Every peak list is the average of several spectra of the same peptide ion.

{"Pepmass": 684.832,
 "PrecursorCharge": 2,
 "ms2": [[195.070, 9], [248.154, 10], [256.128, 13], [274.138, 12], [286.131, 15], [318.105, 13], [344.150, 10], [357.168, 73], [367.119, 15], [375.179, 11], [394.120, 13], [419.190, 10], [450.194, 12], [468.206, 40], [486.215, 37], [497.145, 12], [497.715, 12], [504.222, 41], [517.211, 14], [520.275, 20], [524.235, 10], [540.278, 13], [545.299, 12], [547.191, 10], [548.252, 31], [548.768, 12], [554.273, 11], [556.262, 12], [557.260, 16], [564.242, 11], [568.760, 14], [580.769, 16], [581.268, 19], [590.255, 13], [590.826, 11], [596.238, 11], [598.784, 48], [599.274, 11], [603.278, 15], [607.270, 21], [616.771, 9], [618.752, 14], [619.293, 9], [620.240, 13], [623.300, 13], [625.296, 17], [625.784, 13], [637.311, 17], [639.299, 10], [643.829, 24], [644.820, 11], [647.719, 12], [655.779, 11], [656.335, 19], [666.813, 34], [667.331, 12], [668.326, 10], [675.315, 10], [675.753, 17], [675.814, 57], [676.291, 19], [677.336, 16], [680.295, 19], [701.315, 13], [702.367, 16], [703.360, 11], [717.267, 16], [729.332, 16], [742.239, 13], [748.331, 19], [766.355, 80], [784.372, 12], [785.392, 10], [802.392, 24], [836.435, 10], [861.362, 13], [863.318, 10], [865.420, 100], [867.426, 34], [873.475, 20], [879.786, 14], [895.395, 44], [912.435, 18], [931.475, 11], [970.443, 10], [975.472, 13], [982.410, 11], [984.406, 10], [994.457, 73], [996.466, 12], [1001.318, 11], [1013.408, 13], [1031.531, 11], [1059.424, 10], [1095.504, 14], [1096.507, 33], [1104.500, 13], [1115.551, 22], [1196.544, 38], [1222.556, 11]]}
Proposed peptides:
- TATTEVEEM(+15.99)ITK: almost certain, 99%
Matched intensity: 41%
Assigned peaks:
ion	m/z
y2	248.154
y5	637.311
y6	766.355
y7	865.420
y8	994.457
y9	1095.504
y9²⁺	548.252
y10	1196.544
y10²⁺	598.784
b3	274.138
b4	375.179
b5	504.222
b6	603.278
b8	861.362
b11	1222.556
y5-H2O	619.293
y6-H2O	748.331
y10-NH3²⁺	590.255
y11-H2O²⁺	625.296
y11-NH3²⁺	625.784
b3-H2O	256.128
b4-H2O	357.168
b5-H2O	486.215
precursor-H2O²⁺	675.814
precursor-NH3²⁺	676.291

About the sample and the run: The sample material stems from Zea mays. Fragmented by CID.